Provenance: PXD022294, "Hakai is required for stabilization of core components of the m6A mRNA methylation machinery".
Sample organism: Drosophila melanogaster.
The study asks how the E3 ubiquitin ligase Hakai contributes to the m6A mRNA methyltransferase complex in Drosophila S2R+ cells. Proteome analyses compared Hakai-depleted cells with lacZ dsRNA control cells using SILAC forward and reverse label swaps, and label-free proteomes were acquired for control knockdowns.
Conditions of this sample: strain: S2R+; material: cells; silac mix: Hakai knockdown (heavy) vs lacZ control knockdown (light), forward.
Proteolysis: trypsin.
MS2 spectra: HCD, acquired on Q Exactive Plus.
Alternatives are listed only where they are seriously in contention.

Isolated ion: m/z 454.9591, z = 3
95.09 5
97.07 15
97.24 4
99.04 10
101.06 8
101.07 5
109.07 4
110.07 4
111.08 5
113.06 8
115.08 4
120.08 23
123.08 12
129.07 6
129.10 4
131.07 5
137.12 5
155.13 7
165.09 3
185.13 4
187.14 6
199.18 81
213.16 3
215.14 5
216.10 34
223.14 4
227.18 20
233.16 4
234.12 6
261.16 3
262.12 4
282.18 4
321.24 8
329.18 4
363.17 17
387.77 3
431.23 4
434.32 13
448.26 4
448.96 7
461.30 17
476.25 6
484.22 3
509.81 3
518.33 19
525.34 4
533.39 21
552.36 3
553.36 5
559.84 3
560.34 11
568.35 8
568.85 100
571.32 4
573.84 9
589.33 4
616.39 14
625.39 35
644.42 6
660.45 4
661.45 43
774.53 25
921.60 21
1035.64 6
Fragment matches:
m/z 101.07: Imm-Q
m/z 120.08: Imm-F
m/z 137.12: y1-H2O
m/z 155.13: y1
m/z 187.14: internal LT-CO
m/z 199.18: a2
m/z 213.16: internal VL
m/z 215.14: internal LT
m/z 216.10: internal TN
m/z 227.18: b2
m/z 233.16: internal FL-CO
m/z 234.12: internal NF-CO
m/z 261.16: internal FL
m/z 262.12: internal NF
m/z 321.24: y2
m/z 329.18: internal LTN
m/z 363.17: internal TNF
m/z 387.77: y6++
m/z 434.32: y3
m/z 448.96: precursor-H2O+++
m/z 461.30: y7++
m/z 476.25: internal LTNF
m/z 509.81: y8-NH3++
m/z 518.33: y8++
m/z 533.39: y4
m/z 559.84: y9-H2O++
m/z 560.34: y9-NH3++
m/z 568.85: y9++
m/z 571.32: b5-H2O
m/z 589.33: b5
m/z 616.39: y10-H2O++
m/z 625.39: y10++
m/z 644.42: y5-NH3
m/z 661.45: y5
m/z 774.53: y6
m/z 921.60: y7
m/z 1035.64: y8
Sequences that fit:
- LLTNFLQVLR[Label:13C(6)15N(4)]K[Label:13C(6)15N(2)] - almost certain
PTMs: a heavy SILAC label on R10 and a heavy SILAC label on K11
Mass error: +3.0 ppm
Explained intensity: 80%
Bonds covered: 10 of 10
From protein: Prolyl 3-hydroxylase sudestada1 (sud1, Q9I7H9)
Location: 142-152
Protein's organism: Drosophila melanogaster
Neutral mass: 1361.855 Da
Residues whose order the peaks leave open: none